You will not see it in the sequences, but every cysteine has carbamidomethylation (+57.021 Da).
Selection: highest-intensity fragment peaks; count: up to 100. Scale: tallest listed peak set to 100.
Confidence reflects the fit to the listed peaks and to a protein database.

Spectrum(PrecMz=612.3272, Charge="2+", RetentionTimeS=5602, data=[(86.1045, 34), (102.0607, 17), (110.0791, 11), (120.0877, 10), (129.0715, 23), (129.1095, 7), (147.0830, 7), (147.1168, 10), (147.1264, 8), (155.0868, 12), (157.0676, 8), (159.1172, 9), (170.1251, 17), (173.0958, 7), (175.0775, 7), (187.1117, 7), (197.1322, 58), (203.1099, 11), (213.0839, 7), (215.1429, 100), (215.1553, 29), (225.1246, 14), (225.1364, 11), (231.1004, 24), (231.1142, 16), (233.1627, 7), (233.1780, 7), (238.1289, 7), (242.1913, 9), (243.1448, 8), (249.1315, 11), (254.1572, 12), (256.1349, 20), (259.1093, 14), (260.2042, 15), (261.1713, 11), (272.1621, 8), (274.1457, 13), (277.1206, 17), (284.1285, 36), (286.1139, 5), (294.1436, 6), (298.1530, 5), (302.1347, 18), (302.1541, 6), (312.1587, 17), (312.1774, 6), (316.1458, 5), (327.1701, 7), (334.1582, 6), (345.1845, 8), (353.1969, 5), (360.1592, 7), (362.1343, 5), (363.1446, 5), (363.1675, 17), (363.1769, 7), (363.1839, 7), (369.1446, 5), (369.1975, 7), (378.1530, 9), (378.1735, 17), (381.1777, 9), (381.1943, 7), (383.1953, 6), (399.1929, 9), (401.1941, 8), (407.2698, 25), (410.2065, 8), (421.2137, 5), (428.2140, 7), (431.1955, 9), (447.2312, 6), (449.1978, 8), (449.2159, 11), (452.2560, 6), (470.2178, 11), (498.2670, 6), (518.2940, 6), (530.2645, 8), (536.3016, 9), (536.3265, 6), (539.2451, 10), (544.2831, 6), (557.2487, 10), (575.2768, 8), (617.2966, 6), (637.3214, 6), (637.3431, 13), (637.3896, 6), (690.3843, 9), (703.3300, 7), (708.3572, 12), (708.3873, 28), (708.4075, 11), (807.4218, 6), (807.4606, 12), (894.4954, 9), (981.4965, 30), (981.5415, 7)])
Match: EISSVATEFLK [secure, 99%]
Elemental formula: C55H90N12O19 | Explained intensity: 33% | Bonds covered: 9 of 10 | Residues whose order the peaks leave open: E1-I2
Annotation: y1 147.1168, a2 215.1429, b2-H2O 225.1246, y2-H2O 242.1913, int. SSV-H2O 256.1349, y2 260.2042, int. VAT 272.1621, int. SSV 274.1457, int. ATE-H2O 284.1285, int. ATE 302.1347, b3-H2O 312.1587, b4-H2O 399.1929, y3 407.2698, int. ATEF 449.1978, b5-H2O 498.2670, y4-H2O 518.2940, y4 536.3016, y5 637.3431, y6-H2O 690.3843, y6 708.3873, y7 807.4606, y8 894.4954, y9 981.5415

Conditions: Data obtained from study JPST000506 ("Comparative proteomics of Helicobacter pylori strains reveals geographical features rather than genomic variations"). Experimental condition: organism: Helicobacter pylori. The protease here was trypsin.